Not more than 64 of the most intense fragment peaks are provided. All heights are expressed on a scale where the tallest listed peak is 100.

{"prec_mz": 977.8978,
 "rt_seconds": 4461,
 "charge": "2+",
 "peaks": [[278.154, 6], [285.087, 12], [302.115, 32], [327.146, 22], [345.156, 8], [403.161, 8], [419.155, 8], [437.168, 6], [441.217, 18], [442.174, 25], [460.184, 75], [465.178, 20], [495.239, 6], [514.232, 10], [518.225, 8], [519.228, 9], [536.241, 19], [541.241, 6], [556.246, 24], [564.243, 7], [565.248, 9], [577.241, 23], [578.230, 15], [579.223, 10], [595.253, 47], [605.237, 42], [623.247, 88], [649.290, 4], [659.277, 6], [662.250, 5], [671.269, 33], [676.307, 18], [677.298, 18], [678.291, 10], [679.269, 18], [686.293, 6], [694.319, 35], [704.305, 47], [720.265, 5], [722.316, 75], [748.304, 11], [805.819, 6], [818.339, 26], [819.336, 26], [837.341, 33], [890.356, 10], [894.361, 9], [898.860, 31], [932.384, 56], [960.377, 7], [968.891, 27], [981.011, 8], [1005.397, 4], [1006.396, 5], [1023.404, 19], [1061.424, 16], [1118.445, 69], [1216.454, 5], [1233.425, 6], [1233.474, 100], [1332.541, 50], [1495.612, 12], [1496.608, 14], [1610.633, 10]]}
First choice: GTWDYVDGENFDS[Formyl]YMK - high, 90%
Mods: formylation on S13; Monoisotopic mass: 1953.7727 Da; Mass error: +4.3 ppm; Matched intensity: 81%; Cleavages seen: 13 of 15; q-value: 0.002; Stretches of unproven order: G1-T2, M15-K16
Peaks accounted for: y2 +MK at 278.15; y3 +Y at 441.22; y4 +S[Formyl] at 556.25; y5 +D at 671.27; y6 +F at 818.34; y7 +N at 932.38; y8 +E at 1061.42; y9 +G at 1118.45; y10 +D at 1233.47; y11 +V at 1332.54; y12 +Y at 1495.61; y12 2+ at 748.30; y13 +D at 1610.63; y13 2+ at 805.82; y14 2+ +W at 898.86; b3 +GTW at 345.16; b4 +D at 460.18; b5 +Y at 623.25; b6 +V at 722.32; b7 +D at 837.34; b8 +G at 894.36; b9 +E at 1023.40; y10-NH3 at 1216.45; b3-H2O at 327.15; b4-H2O at 442.17; b5-H2O at 605.24; b6-H2O at 704.31; b7-H2O at 819.34; b9-H2O at 1005.40; a5 at 595.25; a6 at 694.32; prec-H2O 2+ at 968.89; int(WD) at 302.12; int(TWD) at 403.16; int(WDY) at 465.18; int(WDYV) at 564.24; b9-H2O iso1 at 1006.40; y12 iso1 at 1496.61

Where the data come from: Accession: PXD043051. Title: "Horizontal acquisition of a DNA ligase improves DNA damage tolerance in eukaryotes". The sample is from Adineta vaga. Experimental condition: material: whole animal soluble protein extract. Digestion was done with trypsin. The data come from timsTOF Pro.